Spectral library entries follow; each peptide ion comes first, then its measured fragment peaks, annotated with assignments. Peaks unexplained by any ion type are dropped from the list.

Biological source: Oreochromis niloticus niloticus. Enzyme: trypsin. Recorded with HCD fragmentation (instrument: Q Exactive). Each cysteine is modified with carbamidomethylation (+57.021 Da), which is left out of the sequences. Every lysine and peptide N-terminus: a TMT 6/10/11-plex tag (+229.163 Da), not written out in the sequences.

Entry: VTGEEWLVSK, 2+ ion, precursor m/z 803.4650
102.055 3 E immonium
159.091 5 W immonium
230.170 100 cleaved tag
301.243 19 a1
329.238 24 b1
376.275 27 y1
430.286 8 b2
445.300 2 y2-H2O
463.308 30 y2
487.307 4 b3
562.376 14 y3
588.354 3 a4
616.350 8 b4
675.460 8 y4
717.397 3 a5
745.393 17 b5
794.461 5 prec-H2O 2+
861.537 6 y5
903.480 4 a6
931.471 10 b6
990.582 3 y6
1044.556 12 b7
1143.625 5 b8
1176.648 4 y8
1230.653 2 b9
1277.693 7 y9
Confidence: almost certain

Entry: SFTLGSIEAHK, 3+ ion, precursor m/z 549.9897
102.056 19 E immonium
110.072 69 H immonium
120.081 25 F immonium
173.129 8 int. SI-CO
181.109 4 int. AH-CO
201.124 3 int. SI
209.104 9 int. AH
230.171 64 cleaved tag
243.134 5 int. IE
257.171 53 y2 2+
292.690 18 y3 2+
317.203 9 b1
348.206 10 y4-H2O 2+
357.212 7 y4 2+
376.276 100 y1
464.271 10 b2
513.336 44 y2
537.324 3 a3
543.984 3 prec-H2O 3+
547.309 8 b3-H2O
565.320 32 b3
584.373 33 y3
678.406 13 b4
695.409 7 y4-H2O
713.417 20 y4
735.425 30 b5
794.463 11 a6
804.447 23 b6-H2O
822.458 46 b6
917.531 4 b7-H2O
935.539 7 b7
970.557 4 y7
1064.584 11 b8
1135.622 5 b9
Confidence: almost certain